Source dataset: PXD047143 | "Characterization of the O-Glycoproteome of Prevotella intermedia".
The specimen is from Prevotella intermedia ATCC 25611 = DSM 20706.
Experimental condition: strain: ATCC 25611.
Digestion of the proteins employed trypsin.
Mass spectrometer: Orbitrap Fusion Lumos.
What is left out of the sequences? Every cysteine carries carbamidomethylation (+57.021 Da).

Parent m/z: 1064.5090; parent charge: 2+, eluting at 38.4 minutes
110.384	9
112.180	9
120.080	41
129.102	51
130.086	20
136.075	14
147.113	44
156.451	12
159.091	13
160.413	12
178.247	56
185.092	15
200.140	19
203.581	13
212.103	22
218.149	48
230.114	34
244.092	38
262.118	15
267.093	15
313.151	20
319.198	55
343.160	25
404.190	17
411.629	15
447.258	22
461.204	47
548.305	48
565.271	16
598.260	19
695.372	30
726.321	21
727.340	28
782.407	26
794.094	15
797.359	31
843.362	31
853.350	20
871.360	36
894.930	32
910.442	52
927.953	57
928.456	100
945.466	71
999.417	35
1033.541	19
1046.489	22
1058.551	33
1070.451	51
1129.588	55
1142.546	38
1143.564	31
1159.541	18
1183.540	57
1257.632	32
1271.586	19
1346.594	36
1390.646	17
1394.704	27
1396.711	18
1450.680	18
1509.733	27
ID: ASDPTFDHQAIYSFTQTAK - 90%
Formula: C95H138N24O32 | Calculated monoisotopic mass: 2126.9909 Da | Explained intensity: 63% | Cleavages seen: 14 of 18 | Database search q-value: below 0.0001 | Neutral mass: 2127.003 Da | Stretches of unproven order: A1-D3, P4-F6
What each peak is:
m/z 120.080: imm F
m/z 129.102: y1-H2O
m/z 130.086: y1-NH3
m/z 136.075: imm Y
m/z 147.113: y1
m/z 200.140: y2-H2O
m/z 212.103: internal-TQ-H2O
m/z 218.149: y2
m/z 230.114: internal-TQ
m/z 319.198: y3
m/z 447.258: y4
m/z 461.204: internal-DPTF
m/z 548.305: y5
m/z 598.260: internal-PTFDH
m/z 695.372: y6
m/z 726.321: internal-PTFDHQ
m/z 782.407: y7
m/z 843.362: a8
m/z 853.350: b8-H2O
m/z 871.360: b8
m/z 927.953: y16++
m/z 928.456: y16++ M+1
m/z 945.466: y8
m/z 999.417: b9
m/z 1058.551: y9
m/z 1070.451: b10
m/z 1129.588: y10
m/z 1183.540: b11
m/z 1346.594: b12
m/z 1394.704: y12
m/z 1509.733: y13